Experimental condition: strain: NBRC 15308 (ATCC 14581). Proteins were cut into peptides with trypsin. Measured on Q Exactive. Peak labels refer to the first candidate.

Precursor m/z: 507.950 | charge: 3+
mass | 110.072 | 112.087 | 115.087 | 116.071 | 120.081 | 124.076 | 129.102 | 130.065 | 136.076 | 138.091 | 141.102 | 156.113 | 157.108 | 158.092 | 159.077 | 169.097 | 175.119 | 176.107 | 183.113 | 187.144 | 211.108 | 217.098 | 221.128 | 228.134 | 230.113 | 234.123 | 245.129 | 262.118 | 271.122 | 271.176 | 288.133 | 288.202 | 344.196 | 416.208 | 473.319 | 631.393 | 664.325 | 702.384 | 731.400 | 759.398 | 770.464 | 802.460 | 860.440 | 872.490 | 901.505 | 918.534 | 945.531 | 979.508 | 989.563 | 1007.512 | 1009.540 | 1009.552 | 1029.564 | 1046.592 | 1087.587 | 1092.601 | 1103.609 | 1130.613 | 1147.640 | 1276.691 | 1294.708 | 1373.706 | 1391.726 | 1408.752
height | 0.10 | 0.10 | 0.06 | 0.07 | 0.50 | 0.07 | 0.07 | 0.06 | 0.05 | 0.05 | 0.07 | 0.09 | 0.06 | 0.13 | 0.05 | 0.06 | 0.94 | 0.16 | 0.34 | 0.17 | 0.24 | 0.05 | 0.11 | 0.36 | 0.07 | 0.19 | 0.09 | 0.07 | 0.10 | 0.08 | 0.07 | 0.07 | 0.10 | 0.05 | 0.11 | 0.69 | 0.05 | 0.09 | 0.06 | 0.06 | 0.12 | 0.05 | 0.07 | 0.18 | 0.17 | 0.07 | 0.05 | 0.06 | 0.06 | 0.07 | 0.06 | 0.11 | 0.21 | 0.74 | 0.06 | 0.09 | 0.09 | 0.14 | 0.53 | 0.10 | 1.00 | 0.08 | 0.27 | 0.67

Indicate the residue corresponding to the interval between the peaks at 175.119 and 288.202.
The separation is 113.083, consistent with leucine or isoleucine (L/I) at residue mass 113.084.

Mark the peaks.
112.087: immonium R-NH3
120.081: immonium F
157.108: y1-H2O
158.092: y1-NH3
159.077: internal-TG
175.119: y1
211.108: b2-NH3
228.134: b2
230.113: internal-TGA
234.123: internal-NF-CO
245.129: internal-PF
262.118: internal-NF
271.176: y2-NH3
288.202: y2
344.196: internal-PFV
416.208: internal-GAMR
631.393: y5
770.464: y6-NH3
901.505: y7-NH3
918.534: y7
989.563: y8
1029.564: y9-NH3
1046.592: y9
1130.613: y10-NH3
1147.640: y10
1276.691: y11-H2O
1294.708: y11
1391.726: y12-NH3
1408.752: y12

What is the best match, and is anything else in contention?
{"INFTGAMRPFVIR": "99%"}

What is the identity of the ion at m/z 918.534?
The signal at m/z 918.534 corresponds to y7, namely the last 7 residues (MRPFVIR), charge 1+.